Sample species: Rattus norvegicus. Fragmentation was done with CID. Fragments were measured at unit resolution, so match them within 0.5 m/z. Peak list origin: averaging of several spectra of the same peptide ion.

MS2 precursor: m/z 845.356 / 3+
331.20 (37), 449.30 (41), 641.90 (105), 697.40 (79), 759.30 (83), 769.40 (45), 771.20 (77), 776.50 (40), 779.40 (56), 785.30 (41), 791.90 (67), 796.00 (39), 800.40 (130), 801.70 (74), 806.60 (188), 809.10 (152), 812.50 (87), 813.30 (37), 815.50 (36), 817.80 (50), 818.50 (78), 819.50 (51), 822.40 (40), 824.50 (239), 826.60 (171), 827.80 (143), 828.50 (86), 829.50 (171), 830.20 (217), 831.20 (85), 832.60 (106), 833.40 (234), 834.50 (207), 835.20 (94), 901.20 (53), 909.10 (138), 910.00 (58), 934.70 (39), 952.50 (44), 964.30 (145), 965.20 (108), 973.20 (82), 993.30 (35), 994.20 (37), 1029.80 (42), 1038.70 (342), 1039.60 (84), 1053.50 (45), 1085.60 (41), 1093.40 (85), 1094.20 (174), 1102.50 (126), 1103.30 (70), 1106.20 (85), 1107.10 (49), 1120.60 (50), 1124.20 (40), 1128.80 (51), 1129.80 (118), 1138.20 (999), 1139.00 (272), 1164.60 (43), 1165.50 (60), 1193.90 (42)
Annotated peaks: y21^2 at 1138.20; y19^2 at 1038.70; b22^3 at 806.60; y16-H2O^2 at 826.60; y17^2 at 909.10; y20^2 at 1102.50; y13^2 at 641.90; y16^2 at 835.20; y21^3 at 759.30; y18^2 at 973.20; b14^2 at 791.90; y10 at 1053.50; y9 at 952.50; y4 at 449.30; b3 at 331.20; b8 at 993.30
Best match: MQAQMQM[Oxidation]QMQGGDTDSSTLGHHV (0.45) or MQAQM[Oxidation]QMQMQGGDTDSSTLGHHV (0.40) or MQAQMQMQM[Oxidation]QGGDTDSSTLGHHV (0.15)